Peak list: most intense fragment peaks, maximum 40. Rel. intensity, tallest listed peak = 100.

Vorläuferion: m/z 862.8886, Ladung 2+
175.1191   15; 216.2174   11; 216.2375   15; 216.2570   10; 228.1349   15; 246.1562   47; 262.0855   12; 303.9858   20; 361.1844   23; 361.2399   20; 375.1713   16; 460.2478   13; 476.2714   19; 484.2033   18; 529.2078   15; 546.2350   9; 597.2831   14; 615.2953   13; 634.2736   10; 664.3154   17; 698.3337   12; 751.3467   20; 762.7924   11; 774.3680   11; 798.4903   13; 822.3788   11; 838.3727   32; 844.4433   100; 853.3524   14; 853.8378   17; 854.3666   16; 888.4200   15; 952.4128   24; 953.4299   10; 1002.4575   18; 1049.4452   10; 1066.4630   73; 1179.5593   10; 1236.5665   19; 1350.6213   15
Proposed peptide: INM[+15.9949]NGINNSSGM[+15.9949]VDAR
Confidence: 0.99
Not ruled out: none
PTMs: oxidation on M3 and oxidation on M12 | Molecular formula: C66H113N23O27S2 | Precursor error: +0.5 ppm | Cleavages seen: 13 of 15 | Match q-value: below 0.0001 | Precursor neutral mass: 1723.763 Da
Assigned peaks:
- y1, 175.1191
- y2, 246.1562
- y3, 361.1844
- y4, 460.2478
- y6, 664.3154
- y7, 751.3467
- y8, 838.3727
- y9, 952.4128
- y10, 1066.4630
- y11, 1179.5593
- y12, 1236.5665
- y13, 1350.6213
- b2, 228.1349
- b3, 375.1713
- b5, 546.2350
- y9-CH4SO, 888.4200
- y10-CH4SO, 1002.4575
- y10-NH3, 1049.4452
- b5-NH3, 529.2078
- parent-NH3++, 854.3666
- internal NM[+15.9949], 262.0855

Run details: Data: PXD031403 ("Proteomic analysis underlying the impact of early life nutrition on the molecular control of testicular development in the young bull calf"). This one is from Bos taurus. The protease here was trypsin. Instrument and fragmentation method: Q Exactive, HCD.